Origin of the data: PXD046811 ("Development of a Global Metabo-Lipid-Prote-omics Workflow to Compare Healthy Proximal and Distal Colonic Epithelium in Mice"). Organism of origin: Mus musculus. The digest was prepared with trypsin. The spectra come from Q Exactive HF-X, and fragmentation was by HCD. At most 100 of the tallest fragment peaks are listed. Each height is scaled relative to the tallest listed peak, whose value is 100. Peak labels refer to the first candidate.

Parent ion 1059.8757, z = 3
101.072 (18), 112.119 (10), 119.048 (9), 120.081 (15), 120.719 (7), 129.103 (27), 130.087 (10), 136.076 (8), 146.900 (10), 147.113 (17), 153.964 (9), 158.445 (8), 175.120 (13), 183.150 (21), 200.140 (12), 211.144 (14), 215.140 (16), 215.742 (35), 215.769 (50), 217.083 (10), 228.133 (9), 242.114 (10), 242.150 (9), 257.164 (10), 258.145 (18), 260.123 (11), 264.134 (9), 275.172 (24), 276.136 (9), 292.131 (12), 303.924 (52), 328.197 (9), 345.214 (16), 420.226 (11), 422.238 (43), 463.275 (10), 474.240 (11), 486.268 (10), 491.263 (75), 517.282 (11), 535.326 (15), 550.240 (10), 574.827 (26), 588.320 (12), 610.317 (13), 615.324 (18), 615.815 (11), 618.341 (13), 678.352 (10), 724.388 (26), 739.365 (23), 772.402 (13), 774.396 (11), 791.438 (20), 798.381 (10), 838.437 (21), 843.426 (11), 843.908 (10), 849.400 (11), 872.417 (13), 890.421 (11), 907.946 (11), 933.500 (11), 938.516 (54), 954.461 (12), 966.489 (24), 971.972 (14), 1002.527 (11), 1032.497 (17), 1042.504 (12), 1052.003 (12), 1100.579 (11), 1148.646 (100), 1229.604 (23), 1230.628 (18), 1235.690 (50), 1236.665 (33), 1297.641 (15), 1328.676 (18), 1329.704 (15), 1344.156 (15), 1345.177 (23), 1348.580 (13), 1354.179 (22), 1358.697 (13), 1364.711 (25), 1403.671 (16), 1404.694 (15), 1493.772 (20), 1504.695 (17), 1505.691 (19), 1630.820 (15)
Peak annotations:
147.11 y1
275.17 y2
422.24 y3
535.33 y4
791.44 y6
938.52 y7
1148.65 y9
574.83 y9²⁺
1235.69 y10
618.34 y10²⁺
1364.71 y11
1344.16 y24²⁺
200.14 b2
328.20 b3
491.26 b4
588.32 b5
772.40 b7
1100.58 b10
1229.60 b11
1328.68 b12
843.43 b15²⁺
971.97 b18²⁺
129.10 y1-H2O
130.09 y1-NH3
258.15 y2-NH3
966.49 y17-NH3²⁺
474.24 b4-NH3
183.15 int(PI-CO)
211.14 int(PI)
217.08 int(ES)
228.13 int(QV)
242.15 int(QL)
264.13 int(QY-CO)
276.14 int(FQ)
292.13 int(QY)
420.23 int(KQY)
610.32 int(PPSTQV)
101.07 imm(Q)
120.08 imm(F)
136.08 imm(Y)
Proposed peptides:
- AKQYPPSTQVEVQNDGAESPIFQQLFQK [90%]
PTMs: none | Theoretical neutral mass: 3176.5778 Da | Error: +8.6 ppm | Share of listed intensity explained: 51% | Bonds covered: 18 of 27 | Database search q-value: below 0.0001 | Source protein: Villin-1 (Vil1, Q62468) | Protein positions: 321-348 | Observed mass: 3176.605 Da | Order taken from the database: A1-K2, P6-S7, T8-V10, Q13-D15, G16-A17, P20-I21